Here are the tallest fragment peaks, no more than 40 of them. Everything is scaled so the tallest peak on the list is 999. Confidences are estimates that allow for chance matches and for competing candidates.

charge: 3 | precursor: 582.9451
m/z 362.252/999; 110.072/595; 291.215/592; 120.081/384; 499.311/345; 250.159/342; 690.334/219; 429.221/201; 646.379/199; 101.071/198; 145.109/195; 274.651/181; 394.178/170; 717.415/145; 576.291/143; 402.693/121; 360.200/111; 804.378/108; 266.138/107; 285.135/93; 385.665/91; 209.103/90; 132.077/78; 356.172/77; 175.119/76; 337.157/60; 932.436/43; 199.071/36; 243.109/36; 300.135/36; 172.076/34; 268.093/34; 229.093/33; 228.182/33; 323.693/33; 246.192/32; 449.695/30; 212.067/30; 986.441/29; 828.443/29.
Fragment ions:
291.215  y1
362.252  y2
499.311  y3
250.159  y3^2+
646.379  y4
323.693  y4^2+
717.415  y5
360.200  b2
828.443  y6-NH3
429.221  b3-H3PO4
576.291  b4-H3PO4
690.334  b5-H3PO4
804.378  b6-H3PO4
932.436  b7-H3PO4
209.103  internal HA
229.093  internal NN
243.109  internal NQ
285.135  internal FH
356.172  internal AFH
101.071  immonium Q
110.072  immonium H
120.081  immonium F
145.109  tag ion
Sequence: [iTRAQ4plex]-SQS[Phospho]FNNQAFHAK[iTRAQ4plex]
Match confidence: fairly high, 95%
Formula: C68[13C]6H112N21[15N]2O24P | Theoretical neutral mass: 1745.8130 Da | Precursor error: +0.3 ppm | Backbone bonds with an ion: 6 of 11 | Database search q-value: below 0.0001 | Source protein: Serine/threonine-protein phosphatase 4 regulatory subunit 4 (Ppp4r4, Q8C0Y0) | Taxon: Mus musculus

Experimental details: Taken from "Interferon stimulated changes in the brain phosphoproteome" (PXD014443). Source organism: Mus musculus. Sample details: material: primary astrocytes; extract: singly phosphorylated peptides; fraction: 2. Proteolysis: trypsin. The instrument in this experiment was Q Exactive.